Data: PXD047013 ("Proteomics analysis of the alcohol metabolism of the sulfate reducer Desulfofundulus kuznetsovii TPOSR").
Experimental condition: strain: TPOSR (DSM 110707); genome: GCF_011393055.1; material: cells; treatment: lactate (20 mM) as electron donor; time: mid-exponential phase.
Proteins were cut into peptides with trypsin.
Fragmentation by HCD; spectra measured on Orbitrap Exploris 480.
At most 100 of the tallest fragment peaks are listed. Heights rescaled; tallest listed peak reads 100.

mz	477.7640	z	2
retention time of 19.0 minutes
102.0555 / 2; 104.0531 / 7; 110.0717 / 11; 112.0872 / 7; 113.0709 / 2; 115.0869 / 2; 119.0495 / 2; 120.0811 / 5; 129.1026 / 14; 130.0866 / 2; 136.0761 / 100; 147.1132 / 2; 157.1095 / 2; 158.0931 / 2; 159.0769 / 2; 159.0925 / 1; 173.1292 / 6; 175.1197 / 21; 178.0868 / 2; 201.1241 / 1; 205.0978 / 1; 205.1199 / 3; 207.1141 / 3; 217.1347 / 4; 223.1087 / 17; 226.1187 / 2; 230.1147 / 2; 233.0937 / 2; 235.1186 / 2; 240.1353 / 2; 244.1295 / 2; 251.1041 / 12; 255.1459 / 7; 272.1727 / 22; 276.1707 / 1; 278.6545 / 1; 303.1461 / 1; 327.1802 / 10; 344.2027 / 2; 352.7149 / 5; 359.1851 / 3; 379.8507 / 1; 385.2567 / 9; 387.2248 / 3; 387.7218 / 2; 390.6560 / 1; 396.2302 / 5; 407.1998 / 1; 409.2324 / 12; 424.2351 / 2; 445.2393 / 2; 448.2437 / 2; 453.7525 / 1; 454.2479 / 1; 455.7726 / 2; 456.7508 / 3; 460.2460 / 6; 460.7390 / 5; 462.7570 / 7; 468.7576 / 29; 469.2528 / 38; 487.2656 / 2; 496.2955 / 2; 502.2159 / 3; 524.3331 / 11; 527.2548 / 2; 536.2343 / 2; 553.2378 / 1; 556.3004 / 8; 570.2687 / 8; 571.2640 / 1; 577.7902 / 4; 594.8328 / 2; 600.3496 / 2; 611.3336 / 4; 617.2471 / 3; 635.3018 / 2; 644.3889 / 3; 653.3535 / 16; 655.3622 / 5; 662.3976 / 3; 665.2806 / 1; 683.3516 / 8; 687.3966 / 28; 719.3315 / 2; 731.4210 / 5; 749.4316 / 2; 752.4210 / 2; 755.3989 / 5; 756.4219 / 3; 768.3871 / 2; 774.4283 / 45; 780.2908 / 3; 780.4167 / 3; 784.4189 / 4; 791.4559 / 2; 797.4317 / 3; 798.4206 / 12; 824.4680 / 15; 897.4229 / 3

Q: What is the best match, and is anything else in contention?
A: YSYRLPR
Conf.: fairly high, 95%

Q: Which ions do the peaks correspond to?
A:
y1: 175.1197
y2: 272.1727
y3: 385.2567
y5^2: 352.7149
y6: 791.4559
y6^2: 396.2302
b2: 251.1041
b4: 570.2687
b5: 683.3516
y1-H2O: 157.1095
y1-NH3: 158.0931
y2-NH3: 255.1459
y4-NH3: 524.3331
y5-NH3: 687.3966
y5-NH3^2: 344.2027
y6-NH3: 774.4283
y6-H2O^2: 387.2248
y6-NH3^2: 387.7218
b2-H2O: 233.0937
b4-NH3: 553.2378
a2: 223.1087
a5: 655.3622
parent-H2O^2: 468.7576
parent-NH3^2: 469.2528
R-NH3 immonium: 112.0872
Y immonium: 136.0761

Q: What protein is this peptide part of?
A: Large ribosomal subunit protein uL4 (rplD, A0A6N7ILS8, Desulfofundulus thermobenzoicus), residues 97 to 103 (other genes whose proteins hold it: 1).

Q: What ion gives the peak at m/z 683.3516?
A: The signal at m/z 683.3516 corresponds to b5, namely the first 5 residues (YSYRL), charge 1+.

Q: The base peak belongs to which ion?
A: m/z 136.0761: Y immonium, the immonium ion of tyrosine.

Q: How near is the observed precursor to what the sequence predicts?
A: Calculated m/z: 477.7614; error: +5.4 ppm.